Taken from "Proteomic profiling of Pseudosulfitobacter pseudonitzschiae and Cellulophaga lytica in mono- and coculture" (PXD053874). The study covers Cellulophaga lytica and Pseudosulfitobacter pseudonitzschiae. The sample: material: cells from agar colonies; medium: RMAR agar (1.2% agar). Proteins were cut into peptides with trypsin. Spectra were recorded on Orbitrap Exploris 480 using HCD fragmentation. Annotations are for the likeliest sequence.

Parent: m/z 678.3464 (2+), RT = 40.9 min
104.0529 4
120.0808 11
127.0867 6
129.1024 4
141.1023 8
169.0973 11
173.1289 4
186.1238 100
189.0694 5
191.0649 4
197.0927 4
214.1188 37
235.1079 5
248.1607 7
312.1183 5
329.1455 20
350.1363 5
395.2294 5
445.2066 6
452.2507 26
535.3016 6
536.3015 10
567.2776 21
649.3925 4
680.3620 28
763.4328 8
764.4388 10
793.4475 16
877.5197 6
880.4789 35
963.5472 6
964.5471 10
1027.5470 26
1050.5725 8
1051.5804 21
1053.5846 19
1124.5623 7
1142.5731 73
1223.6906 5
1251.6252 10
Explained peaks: immonium F = 120.0808, y1-H2O = 129.1024, a2 = 186.1238, b2-NH3 = 197.0927, b2 = 214.1188, internal FS = 235.1079, y2 = 248.1607, b3-NH3 = 312.1183, b3 = 329.1455, internal DFS = 350.1363, y3 = 395.2294, y4 = 452.2507, y5 = 567.2776, y6 = 680.3620, y7 = 793.4475, y8 = 880.4789, y9 = 1027.5470, y10-H2O = 1124.5623, y10 = 1142.5731
Top candidate: NVDFSIIDGFTK (99%)
Modified residues: none
Molecular formula: C62H94N14O20
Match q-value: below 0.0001
Organism: Cellulophaga lytica
Order taken from the database: N1-V2, T11-K12